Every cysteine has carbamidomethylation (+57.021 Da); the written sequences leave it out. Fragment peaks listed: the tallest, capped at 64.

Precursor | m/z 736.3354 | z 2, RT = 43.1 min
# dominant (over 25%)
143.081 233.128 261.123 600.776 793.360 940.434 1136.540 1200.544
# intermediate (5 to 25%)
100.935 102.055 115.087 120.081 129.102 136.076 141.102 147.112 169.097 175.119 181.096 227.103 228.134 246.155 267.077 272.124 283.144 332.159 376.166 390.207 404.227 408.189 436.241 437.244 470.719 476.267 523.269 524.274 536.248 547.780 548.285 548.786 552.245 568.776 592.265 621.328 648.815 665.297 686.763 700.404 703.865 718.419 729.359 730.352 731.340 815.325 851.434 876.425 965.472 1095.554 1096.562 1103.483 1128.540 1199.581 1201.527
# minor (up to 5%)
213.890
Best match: AAEPYFQNM(+15.99)ASAR, 0.99
Mods: oxidation on M9 | Molecular formula: C63H94N18O21S | Error: +0.1 ppm | Intensity explained: 63% | Precursor neutral mass: 1470.656 Da
Explained peaks: imm E = 102.055; a2 = 115.087; imm F = 120.081; imm Y = 136.076; b2 = 143.081; y1 = 175.119; int(EP) = 227.103; int(PY-28) = 233.128; y2 = 246.155; int(PY) = 261.123; b3 = 272.124; y4 = 404.227; int(PYF) = 408.189; y8^2 = 470.719; int(PYFQ) = 536.248; y9^2 = 552.245; y10-64^2 = 568.776; y10-17^2 = 592.265; y10^2 = 600.776; y6 = 665.297; y7-64 = 729.359; y7 = 793.360; y8-64 = 876.425; y8 = 940.434; y9 = 1103.483; y10-64 = 1136.540; y10 = 1200.544

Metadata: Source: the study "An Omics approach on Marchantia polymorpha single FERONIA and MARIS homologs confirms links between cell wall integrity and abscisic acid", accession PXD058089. Species sampled: Marchantia polymorpha. Thalli with rhizoids ground, urea/DTT extraction, chloroform-methanol precipitation, trypsin digest; pooled library SCX StageTip fractionation; EASY-nLC 1200 C18 nanoLC, Q Exactive Plus, data-dependent Top15 HCD. Digestion was done with trypsin. MS instrument: Q Exactive Plus | fragmentation: HCD.